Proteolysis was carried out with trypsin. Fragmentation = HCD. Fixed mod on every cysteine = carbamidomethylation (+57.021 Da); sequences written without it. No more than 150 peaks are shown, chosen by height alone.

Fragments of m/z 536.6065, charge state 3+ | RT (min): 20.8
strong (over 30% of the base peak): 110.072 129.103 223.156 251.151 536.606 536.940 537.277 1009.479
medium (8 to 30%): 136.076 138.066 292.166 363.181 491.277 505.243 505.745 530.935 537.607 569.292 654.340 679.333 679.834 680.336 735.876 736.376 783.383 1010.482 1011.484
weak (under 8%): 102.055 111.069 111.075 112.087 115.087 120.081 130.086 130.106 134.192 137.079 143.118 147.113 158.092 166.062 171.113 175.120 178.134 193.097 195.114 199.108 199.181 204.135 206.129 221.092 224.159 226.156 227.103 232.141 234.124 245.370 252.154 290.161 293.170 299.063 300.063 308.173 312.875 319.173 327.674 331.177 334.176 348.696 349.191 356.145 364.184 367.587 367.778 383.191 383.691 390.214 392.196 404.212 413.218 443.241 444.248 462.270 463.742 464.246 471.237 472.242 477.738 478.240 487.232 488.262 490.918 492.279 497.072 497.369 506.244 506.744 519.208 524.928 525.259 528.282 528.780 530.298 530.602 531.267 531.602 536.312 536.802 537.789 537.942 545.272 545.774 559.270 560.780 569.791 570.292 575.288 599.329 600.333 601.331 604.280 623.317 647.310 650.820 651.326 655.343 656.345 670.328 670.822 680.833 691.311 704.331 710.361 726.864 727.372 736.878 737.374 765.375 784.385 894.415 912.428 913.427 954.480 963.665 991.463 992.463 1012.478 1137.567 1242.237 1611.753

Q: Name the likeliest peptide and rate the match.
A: HLGYKPEEYKMGR (high)

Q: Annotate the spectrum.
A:
102.055	imm. E
110.072	imm. H
111.075	imm. H iso1
112.087	imm. R-NH3
136.076	imm. Y
137.079	imm. Y iso1
143.118	int. LG-CO
158.092	y1-NH3
171.113	int. LG
175.120	y1
193.097	int. GY-CO
199.108	int. PE-CO
221.092	int. GY
223.156	a2
224.159	a2 iso1
226.156	int. KP
227.103	int. PE
232.141	y2
251.151	b2
252.154	b2 iso1
290.161	b3-H2O
292.166	int. YK
293.170	int. YK iso1
308.173	b3
327.674	y5(2+)
334.176	int. LGY
348.696	b6(2+)
349.191	int. GYK
356.145	int. PEE
363.181	y3
364.184	y3 iso1
383.191	y6-H2O(2+)
383.691	y6-H2O(2+) iso1
392.196	y6(2+)
404.212	b7-H2O(2+)
413.218	b7(2+)
443.241	a4
444.248	a4 iso1
462.270	int. LGYK
471.237	b4
472.242	b4 iso1
477.738	b8(2+)
478.240	b8(2+) iso1
490.918	y12(3+)
491.277	y4
492.279	y4 iso1
505.243	y8(2+)
505.745	y8(2+) iso1
506.244	y8(2+) iso2
506.744	y8(2+) iso3
519.208	int. PEEY
530.602	parent-H2O(3+)
530.935	parent-NH3(3+)
531.267	parent-NH3(3+) iso1
531.602	parent-NH3(3+) iso2
536.606	parent(3+)
536.940	parent(3+) iso1
537.277	parent(3+) iso2
537.607	parent(3+) iso3
559.270	b9(2+)
560.780	y9-NH3(2+)
569.292	y9(2+)
569.791	y9(2+) iso1
570.292	y9(2+) iso2
599.329	b5
600.333	b5 iso1
623.317	b10(2+)
650.820	y10(2+)
651.326	y10(2+) iso1
654.340	y5
655.343	y5 iso1
656.345	y5 iso2
670.328	y11-H2O(2+)
670.822	y11-NH3(2+)
679.333	y11(2+)
679.834	y11(2+) iso1
680.336	y11(2+) iso2
680.833	y11(2+) iso3
726.864	y12-H2O(2+)
727.372	y12-H2O(2+) iso1
735.876	y12(2+)
736.376	y12(2+) iso1
736.878	y12(2+) iso2
737.374	y12(2+) iso3
765.375	y6-H2O
783.383	y6
784.385	y6 iso1
894.415	y7-H2O
912.428	y7
913.427	y7 iso1
991.463	y8-H2O
1009.479	y8
1010.482	y8 iso1
1011.484	y8 iso2
1012.478	y8 iso3
1137.567	y9